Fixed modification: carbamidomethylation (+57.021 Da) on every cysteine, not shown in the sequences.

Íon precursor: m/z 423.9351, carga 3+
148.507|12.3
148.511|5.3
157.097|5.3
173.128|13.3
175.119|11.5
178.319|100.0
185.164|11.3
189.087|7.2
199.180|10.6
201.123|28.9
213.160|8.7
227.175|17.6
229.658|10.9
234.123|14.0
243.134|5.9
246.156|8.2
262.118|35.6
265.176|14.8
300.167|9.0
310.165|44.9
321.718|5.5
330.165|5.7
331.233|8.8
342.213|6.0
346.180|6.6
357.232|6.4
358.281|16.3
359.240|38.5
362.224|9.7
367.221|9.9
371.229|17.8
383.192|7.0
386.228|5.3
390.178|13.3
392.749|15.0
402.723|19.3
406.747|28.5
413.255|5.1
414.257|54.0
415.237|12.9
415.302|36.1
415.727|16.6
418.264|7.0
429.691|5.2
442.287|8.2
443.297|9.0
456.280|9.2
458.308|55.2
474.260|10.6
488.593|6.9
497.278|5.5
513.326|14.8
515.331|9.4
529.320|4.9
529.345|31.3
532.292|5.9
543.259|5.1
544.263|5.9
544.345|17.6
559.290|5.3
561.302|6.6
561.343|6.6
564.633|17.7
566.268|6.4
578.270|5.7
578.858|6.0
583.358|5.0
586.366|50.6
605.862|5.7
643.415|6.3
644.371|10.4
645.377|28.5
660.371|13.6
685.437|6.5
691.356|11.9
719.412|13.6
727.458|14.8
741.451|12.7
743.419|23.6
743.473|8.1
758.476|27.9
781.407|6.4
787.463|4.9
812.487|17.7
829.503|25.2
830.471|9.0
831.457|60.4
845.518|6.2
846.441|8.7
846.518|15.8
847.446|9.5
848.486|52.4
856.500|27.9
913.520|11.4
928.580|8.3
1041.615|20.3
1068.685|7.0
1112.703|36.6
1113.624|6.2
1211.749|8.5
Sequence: LVKGETLAVLAR
ID confidence: 99%
Elemental formula: C57H104N16O16; Error: +1.5 ppm; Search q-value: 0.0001
Peak annotations: y4 458.308 | y3 359.240 | c11 1112.703 | c4 415.302 | y5 529.345 | b8++ 406.747 | z8 856.500 | c7 758.476 | z10 1041.615 | b7++ 371.229 | b8 812.487 | c5 544.345 | c3 358.281 | z7 727.458 | y5++ 265.176 | z5 513.326 | b7 741.451 | y1 175.119 | z9 913.520 | a2 185.164 | y4++ 229.658 | b7-H2O++ 362.224 | b9++ 456.280 | z4+H 443.297 | b2 213.160 | c9 928.580 | z4 442.287 | y2 246.156 | y7 743.473 | y11++ 578.858 | y3-NH3 342.213 | y6++ 321.718 | y10++ 529.320

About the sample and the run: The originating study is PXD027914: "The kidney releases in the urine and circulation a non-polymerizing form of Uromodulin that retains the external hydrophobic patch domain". Experimental condition: organism: Homo sapiens; method: Orbitrap Fusion Lumos, trypsin digest, EThcD. For digestion, trypsin was used. The data were collected using EThcD fragmentation.